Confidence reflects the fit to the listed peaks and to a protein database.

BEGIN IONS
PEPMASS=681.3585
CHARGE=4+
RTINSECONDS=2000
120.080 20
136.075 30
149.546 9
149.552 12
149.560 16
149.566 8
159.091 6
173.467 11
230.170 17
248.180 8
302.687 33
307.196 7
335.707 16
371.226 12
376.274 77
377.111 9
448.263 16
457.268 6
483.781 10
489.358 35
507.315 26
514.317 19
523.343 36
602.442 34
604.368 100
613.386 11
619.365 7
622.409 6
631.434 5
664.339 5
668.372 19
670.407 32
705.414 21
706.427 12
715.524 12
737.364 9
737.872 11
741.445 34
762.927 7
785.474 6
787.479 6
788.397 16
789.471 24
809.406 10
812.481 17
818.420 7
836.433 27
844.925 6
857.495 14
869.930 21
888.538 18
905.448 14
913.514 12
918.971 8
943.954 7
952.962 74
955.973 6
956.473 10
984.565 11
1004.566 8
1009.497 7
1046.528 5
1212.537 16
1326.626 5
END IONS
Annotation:
| m/z | ion |
|---|---|
| 120.080 | immonium F |
| 136.075 | immonium Y |
| 230.170 | tag ion |
| 302.687 | y3²⁺ |
| 376.274 | y1 |
| 507.315 | y2 |
| 514.317 | b3 |
| 604.368 | y3 |
| 613.386 | b4 |
| 664.339 | y10²⁺ |
| 670.407 | b5 |
| 705.414 | y4 |
| 737.872 | y11²⁺ |
| 741.445 | b6 |
| 788.397 | y12²⁺ |
| 812.481 | b7 |
| 869.930 | y13²⁺ |
| 905.448 | y14²⁺ |
| 955.973 | y15²⁺ |
| 956.473 | y15²⁺+i |
| 984.565 | b9 |
Candidate peptides:
1. [+229.1629]-LGNVGAATAYTFAEATDITPMK[+229.1629] with a sodium ion in place of a proton (+21.982 Da) (unlocalised), probability 0.90
Protein: Serine-type endopeptidase-like protein (CTHT_0039850, G0S8P3); Residues: 641-662; Organism: Chaetomium thermophilum

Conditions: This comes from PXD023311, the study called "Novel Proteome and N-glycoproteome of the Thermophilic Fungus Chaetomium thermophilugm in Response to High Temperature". The sample is from Thermochaetoides thermophila. Sample conditions: strain: CGMCC 3.17990; material: mycelium; medium: CCM medium; time: 3 days growth; temperature: 30, 50 and 55 °C mixed in one TMT set; fraction: 10. Protease used: trypsin. Acquired on Q Exactive Plus with HCD.